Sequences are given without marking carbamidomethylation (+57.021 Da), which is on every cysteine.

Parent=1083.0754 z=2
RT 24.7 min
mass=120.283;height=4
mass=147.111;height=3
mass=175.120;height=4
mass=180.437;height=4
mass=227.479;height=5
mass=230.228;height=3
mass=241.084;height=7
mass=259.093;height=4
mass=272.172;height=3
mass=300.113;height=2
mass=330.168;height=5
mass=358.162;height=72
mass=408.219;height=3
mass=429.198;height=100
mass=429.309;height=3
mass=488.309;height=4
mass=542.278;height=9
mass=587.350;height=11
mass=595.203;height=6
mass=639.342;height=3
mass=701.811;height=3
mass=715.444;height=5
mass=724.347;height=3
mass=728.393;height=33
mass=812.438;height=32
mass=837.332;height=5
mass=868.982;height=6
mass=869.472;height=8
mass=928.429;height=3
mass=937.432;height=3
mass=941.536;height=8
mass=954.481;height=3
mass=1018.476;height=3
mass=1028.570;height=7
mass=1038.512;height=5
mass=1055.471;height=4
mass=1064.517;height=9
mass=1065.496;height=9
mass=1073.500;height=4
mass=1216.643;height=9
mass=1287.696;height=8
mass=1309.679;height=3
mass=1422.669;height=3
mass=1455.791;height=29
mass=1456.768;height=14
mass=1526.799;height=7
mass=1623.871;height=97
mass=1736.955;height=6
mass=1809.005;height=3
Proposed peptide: [Acetyl]-SEVALPAPAASTSPEKPSAGKK
How sure: 0.99
Other contenders: -
Monoisotopic mass: 2164.1376 Da; Precursor error: -0.6 ppm; Bonds covered: 13 of 21; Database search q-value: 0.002; From protein: Histone H1.1 (H1-1, G3N131); Position in protein: 2-23; Protein's organism: Bos taurus; Stretches of unproven order: S1-E2, P8-A9, S11-T12, P14-E15, P17-K21
Identified fragments: {"147.111": "y1", "587.350": "y6", "715.444": "y7", "941.536": "y9", "1028.570": "y10", "1216.643": "y12", "1287.696": "y13", "1455.791": "y15", "728.393": "y15^2+", "1526.799": "y16", "1623.871": "y17", "812.438": "y17^2+", "1736.955": "y18", "868.982": "y18^2+", "259.093": "b2", "358.162": "b3", "429.198": "b4", "542.278": "b5", "639.342": "b6", "241.084": "b2-H2O", "330.168": "a3"}

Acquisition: The specimen is from Bos taurus. Conditions of this sample: strain: Holstein; material: rumen epithelium. The digest was prepared with trypsin. Which instrument and fragmentation? Q Exactive HF and HCD.